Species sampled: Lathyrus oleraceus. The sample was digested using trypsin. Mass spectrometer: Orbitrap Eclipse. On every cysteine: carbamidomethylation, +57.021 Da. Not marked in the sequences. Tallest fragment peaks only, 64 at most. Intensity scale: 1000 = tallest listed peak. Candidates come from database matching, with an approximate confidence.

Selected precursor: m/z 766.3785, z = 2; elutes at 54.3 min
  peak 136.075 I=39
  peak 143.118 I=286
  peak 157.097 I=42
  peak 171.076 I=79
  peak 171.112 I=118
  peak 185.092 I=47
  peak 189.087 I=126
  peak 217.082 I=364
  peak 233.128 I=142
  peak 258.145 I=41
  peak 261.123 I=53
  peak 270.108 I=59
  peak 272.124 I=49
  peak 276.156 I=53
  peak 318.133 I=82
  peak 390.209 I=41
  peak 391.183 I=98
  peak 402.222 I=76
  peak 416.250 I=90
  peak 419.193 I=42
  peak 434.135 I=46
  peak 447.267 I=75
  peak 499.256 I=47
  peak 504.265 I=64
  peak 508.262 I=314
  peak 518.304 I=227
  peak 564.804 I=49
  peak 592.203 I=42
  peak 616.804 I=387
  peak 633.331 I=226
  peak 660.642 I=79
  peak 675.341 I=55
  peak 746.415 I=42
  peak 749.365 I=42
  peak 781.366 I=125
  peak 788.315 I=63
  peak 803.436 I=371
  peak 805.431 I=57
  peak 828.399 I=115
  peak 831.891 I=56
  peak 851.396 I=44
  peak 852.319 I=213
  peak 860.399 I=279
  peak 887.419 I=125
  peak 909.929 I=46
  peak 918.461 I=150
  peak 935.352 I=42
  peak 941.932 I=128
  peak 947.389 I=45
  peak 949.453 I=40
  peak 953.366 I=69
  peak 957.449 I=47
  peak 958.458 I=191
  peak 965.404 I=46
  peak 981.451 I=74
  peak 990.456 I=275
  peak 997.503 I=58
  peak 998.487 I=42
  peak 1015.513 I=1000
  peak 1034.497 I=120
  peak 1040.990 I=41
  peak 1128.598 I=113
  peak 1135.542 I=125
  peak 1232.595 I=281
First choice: GIEPTDNSTLLDEK - 99%
PTMs: none; Molecular formula: C64H106N16O27; Theoretical neutral mass: 1530.7413 Da; Precursor error: +0.7 ppm; Intensity explained: 20%; Backbone bonds with an ion: 8 of 13; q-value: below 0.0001
Peaks accounted for:
mz,ion
276.156,y2
391.183,y3
504.265,y4
805.431,y7
1034.497,y9
1135.542,y10
1232.595,y11
616.804,y11++
171.112,b2
258.145,y2-H2O
143.118,a2